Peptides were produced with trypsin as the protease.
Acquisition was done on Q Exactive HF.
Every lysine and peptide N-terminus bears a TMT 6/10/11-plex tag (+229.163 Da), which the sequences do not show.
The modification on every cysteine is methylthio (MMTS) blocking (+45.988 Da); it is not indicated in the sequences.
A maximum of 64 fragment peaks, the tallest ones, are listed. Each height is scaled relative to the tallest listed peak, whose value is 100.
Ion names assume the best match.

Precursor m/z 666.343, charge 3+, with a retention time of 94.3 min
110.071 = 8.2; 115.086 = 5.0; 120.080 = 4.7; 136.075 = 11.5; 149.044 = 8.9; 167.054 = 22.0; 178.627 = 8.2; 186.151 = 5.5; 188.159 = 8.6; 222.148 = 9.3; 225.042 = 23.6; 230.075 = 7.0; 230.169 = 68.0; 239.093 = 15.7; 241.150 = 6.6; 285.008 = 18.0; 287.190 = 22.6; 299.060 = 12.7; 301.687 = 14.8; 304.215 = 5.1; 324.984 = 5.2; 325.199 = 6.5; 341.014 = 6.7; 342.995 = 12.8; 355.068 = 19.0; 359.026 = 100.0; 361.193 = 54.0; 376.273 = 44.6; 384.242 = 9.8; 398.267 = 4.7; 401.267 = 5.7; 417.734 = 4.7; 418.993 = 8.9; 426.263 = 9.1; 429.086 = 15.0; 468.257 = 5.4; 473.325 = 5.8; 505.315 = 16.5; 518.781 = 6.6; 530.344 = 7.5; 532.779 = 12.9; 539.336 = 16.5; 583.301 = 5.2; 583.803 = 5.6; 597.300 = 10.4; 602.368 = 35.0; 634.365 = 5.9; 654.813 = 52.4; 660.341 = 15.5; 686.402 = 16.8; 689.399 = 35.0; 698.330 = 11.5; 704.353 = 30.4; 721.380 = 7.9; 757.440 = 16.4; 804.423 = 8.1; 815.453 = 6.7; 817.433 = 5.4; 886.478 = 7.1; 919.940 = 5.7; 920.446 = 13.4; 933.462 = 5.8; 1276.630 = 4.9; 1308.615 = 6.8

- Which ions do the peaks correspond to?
  - 376.273: y1 +K
- 505.315: y2 +E
- 602.368: y3 +P
- 301.687: y3^2+
- 689.399: y4 +S
- 804.423: y5 +D
- 933.462: y6 +E
- 1276.630: y9 +ITE
- 287.190: b1 +G
- 222.148: b2^2+ +R
- 721.380: b4 +YD
- 361.193: b4^2+
- 417.734: b5^2+ +I
- 468.257: b6^2+ +T
- 532.779: b7^2+ +E
- 597.300: b8^2+ +E
- 1308.615: b9 +D
- 654.813: b9^2+
- 698.330: b10^2+ +S
- 426.263: b2-17
- 704.353: b4-17
- 817.433: b5-17
- 660.341: precursor-18^3+
- 136.075: Imm-Y
- 230.169: whole tag

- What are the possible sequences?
  GRYDITEEDSPEK - 99%

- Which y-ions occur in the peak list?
  y1, y2, y3, y4, y5, y6 and y9.

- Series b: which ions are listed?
  b1, b2, b4, b5, b6, b7, b8, b9 and b10.

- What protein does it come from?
  Phosphorylated adapter RNA export protein (Phax, Q63068, Rattus norvegicus), residues 208 to 220.